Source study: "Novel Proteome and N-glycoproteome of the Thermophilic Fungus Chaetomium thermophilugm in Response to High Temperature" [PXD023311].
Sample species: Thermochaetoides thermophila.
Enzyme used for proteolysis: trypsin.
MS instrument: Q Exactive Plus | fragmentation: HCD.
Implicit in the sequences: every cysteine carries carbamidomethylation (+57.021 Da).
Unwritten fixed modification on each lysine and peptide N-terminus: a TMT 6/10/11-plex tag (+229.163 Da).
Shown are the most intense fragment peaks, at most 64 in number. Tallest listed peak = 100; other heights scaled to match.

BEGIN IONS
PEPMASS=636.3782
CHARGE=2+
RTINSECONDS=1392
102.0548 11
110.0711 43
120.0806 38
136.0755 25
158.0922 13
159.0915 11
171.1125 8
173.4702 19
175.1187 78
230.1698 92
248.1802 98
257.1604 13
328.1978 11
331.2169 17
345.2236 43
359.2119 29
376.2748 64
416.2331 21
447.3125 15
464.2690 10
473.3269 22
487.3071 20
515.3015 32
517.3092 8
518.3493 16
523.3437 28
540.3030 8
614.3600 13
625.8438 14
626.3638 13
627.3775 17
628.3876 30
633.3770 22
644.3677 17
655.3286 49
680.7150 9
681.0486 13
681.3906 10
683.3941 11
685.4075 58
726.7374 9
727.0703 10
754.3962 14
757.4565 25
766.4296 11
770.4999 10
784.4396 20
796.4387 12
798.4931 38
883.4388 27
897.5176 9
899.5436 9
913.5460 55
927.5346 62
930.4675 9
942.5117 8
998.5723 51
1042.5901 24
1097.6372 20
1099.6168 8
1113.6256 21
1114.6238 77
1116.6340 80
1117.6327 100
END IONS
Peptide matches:
  EGVLGLEAVR (0.99)
Calculated monoisotopic mass: 1270.7448 Da; Mass error: -2.3 ppm; Share of listed intensity explained: 44%; Cleavages seen: 9 of 9; From protein: Trafficking protein particle complex II-specific subunit 65 IgD3 domain-containing protein (CTHT_0059970, G0SEW8); Residues: 618-627; Precursor neutral mass: 1270.742 Da; Residues the ladder does not order: none
Fragment ions: intact tag (230.1698), y(1)+ (175.1187), b(7)+ (927.5346), b(5)+ (685.4075), y(9)+ (913.5460), b(8)+ (998.5723), y(3)+ (345.2236), b(6)+ (798.4931), b(3)+ (515.3015), b(4)+ (628.3876), b(1)+ (359.2119), y(7)+ (757.4565), b(2)+ (416.2331), b(9)+ (1097.6372), a(3)+ (487.3071), a(1)+ (331.2169), precursor-H2O++ (627.3775), y(6)+ (644.3677), y(2)-NH3+ (257.1604), y(1)-NH3+ (158.0922), y(6)-H2O+ (626.3638), y(3)-NH3+ (328.1978), E immonium (102.0548), a(6)+ (770.4999), a(7)+ (899.5436)